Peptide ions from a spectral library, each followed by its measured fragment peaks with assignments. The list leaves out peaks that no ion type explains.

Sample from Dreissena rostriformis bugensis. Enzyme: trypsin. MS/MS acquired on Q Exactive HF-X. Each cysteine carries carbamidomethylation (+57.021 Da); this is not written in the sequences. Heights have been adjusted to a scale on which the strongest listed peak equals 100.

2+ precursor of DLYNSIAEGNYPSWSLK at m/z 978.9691
717.3945=100 <y6> | 136.0757=74 <imm Y> | 1251.6042=67 <y11> | 1051.5248=49 <y9> |
201.1232=39 <a2> | 229.1187=34 <b2> | 278.1145=30 <internal YN> | 1180.5515=27 <y10> |
159.0915=27 <imm W> | 147.1124=25 <y1> | 575.2471=23 <b5-H2O> | 347.2289=21 <y3> |
593.2551=21 <b5> | 392.1803=21 <b3> | 880.4498=21 <y7> | 129.1021=19 <y1-H2O> |
347.1335=19 <internal YNS-H2O> | 202.0821=17 <internal NS> | 533.3084=15 <y4> | 1451.6931=13 <y13> |
365.1452=12 <internal YNS> | 315.1647=9 <internal NSI> | 576.2358=9 <b5-NH3> | 130.0859=9 <y1-NH3> |
297.1529=8 <internal NSI-H2O> | 458.2023=8 <internal PSWS>
P(correct): 0.99

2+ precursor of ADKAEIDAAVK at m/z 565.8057
129.1022=100 <y1-H2O> | 816.4443=26 <y8> | 147.1126=24 <y1> | 130.0865=16 <y1-NH3> |
745.4111=15 <y7> | 246.1821=9 <y2> | 386.2043=9 <b4> | 472.7747=8 <y9^2+> |
388.2554=8 <y4> | 616.3651=7 <y6> | 368.1924=6 <b4-H2O> | 503.2791=6 <y5> |
102.0552=6 <imm E> | 515.2449=5 <b5> | 159.0762=4 <a2> | 317.2199=4 <y3> |
297.1545=4 <b3-H2O> | 315.1682=3 <b3> | 530.2853=3 <y10^2+> | 885.4286=3 <b9> |
258.1096=3 <internal DAA> | 984.5134=3 <b10>
P(correct): 0.99

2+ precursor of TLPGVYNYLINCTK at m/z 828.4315
187.1443=100 <a2> | 254.1499=96 <internal PGV> | 136.0758=85 <imm Y> | 522.2341=75 <y4> |
1188.5660=75 <y9> | 721.3616=66 <y12^2+> | 129.1024=62 <y1-H2O> | 635.3169=61 <y5> |
748.4027=59 <y6> | 1025.5084=58 <y8> | 911.4650=47 <y7> | 147.1129=34 <y1> |
408.1893=30 <y3> | 417.2139=28 <internal PGVY> | 1441.7185=27 <y12> | 1344.6648=26 <y11> |
694.3199=26 <internal PGVYNY> | 215.1400=24 <b2> | 531.2559=18 <internal PGVYN> | 505.2066=17 <y4-NH3>
P(correct): 0.90